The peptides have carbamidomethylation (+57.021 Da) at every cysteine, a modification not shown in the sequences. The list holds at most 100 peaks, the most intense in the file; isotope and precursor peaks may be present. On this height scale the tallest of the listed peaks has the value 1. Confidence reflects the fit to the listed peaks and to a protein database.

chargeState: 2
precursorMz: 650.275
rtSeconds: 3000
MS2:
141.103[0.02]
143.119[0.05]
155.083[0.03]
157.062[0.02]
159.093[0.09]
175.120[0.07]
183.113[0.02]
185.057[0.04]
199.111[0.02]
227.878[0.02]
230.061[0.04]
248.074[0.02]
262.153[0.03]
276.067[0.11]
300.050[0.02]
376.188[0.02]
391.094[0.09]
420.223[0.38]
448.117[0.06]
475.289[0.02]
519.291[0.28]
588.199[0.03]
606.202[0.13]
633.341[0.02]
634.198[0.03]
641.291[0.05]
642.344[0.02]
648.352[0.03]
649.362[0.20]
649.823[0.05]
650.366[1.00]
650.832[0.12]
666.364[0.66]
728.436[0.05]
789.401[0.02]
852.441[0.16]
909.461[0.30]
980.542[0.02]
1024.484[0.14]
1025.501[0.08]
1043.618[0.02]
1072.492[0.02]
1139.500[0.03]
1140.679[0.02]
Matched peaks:
| m/z | ion |
|---|---|
| 159.093 | W immonium |
| 175.120 | y1 |
| 248.074 | a2 |
| 262.153 | y2 |
| 276.067 | b2 |
| 391.094 | b3 |
| 420.223 | y4 |
| 448.117 | b4 |
| 519.291 | y5 |
| 606.202 | a5 |
| 634.198 | b5 |
| 648.352 | y6-H2O |
| 666.364 | y6 |
| 852.441 | y7 |
| 909.461 | y8 |
| 1024.484 | y9 |
Candidate: CDDGWFVGTSR (confidence 99%)
Theoretical neutral mass: 1298.5350 Da | Explained intensity: 55% | Bonds covered: 8 of 10

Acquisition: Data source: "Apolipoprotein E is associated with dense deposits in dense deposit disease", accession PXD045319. The sample was obtained from Homo sapiens. Recorded for this sample: material: laser-microdissected glomeruli (FFPE kidney biopsy); clinical group: C3 glomerulonephritis. Protein digestion was performed with trypsin.